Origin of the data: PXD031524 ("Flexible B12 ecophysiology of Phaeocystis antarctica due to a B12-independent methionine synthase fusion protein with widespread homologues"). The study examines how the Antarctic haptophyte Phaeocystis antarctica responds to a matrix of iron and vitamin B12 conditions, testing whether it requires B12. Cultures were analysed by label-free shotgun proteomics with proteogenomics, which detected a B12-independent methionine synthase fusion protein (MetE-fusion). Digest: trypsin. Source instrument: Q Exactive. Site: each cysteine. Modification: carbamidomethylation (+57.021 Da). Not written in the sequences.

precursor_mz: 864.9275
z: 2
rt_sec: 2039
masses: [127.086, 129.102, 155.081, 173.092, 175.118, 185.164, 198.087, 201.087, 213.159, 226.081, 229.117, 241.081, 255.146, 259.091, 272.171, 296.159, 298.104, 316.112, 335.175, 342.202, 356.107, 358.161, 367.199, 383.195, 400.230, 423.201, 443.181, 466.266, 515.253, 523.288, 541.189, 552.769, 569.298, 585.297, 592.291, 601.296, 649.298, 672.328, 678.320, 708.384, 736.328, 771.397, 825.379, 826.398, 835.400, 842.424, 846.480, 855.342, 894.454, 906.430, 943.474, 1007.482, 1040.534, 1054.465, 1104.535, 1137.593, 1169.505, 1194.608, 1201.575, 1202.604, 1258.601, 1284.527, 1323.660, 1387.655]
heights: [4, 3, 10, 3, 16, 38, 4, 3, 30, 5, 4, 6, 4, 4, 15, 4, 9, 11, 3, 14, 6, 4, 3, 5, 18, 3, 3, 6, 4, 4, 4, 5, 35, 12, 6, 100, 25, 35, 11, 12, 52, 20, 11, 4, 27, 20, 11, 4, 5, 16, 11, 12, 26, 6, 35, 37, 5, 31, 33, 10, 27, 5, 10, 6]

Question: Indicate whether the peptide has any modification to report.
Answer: Yes, the peptide is modified: oxidation on M15.

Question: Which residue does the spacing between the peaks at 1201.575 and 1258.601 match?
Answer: Delta = 57.026; match: glycine (G) (residue mass 57.021).

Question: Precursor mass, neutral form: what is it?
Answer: Evaluating 2 × (m/z − 1.00728) gives 1727.840 Da.

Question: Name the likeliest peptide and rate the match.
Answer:
  IVEEGPPTAVSPETM[+15.9949]R, very high, 99%

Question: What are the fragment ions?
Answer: {"127.09": "internal GP-CO", "155.08": "internal GP", "173.09": "internal TA", "175.12": "y(1)", "185.16": "a(2)", "213.16": "b(2)", "229.12": "internal VE", "241.08": "internal EE-H2O", "259.09": "internal EE", "296.16": "internal PPT", "298.10": "internal EEG-H2O", "316.11": "internal EEG", "342.20": "b(3)", "358.16": "internal VEE", "367.20": "internal PPTA", "423.20": "y(3)", "466.27": "internal PPTAV", "552.77": "y(10)++", "569.30": "y(11)-CH4SO++", "585.30": "y(5)-CH4SO", "592.29": "y(11)-H2O++", "601.30": "y(11)++", "649.30": "y(5)", "672.33": "y(6)-CH4SO", "736.33": "y(6)", "771.40": "y(7)-CH4SO", "835.40": "y(7)", "894.45": "b(9)", "906.43": "y(8)", "1007.48": "y(9)", "1040.53": "y(10)-CH4SO", "1104.54": "y(10)", "1137.59": "y(11)-CH4SO", "1194.61": "y(12)-CH4SO", "1201.58": "y(11)", "1258.60": "y(12)", "1387.66": "y(13)"}

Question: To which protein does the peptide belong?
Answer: biotin carboxylase (PANT1444_LOCUS14223, A0A7S0HS30), residues 75 to 90.

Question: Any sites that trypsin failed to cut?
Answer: Count: 0.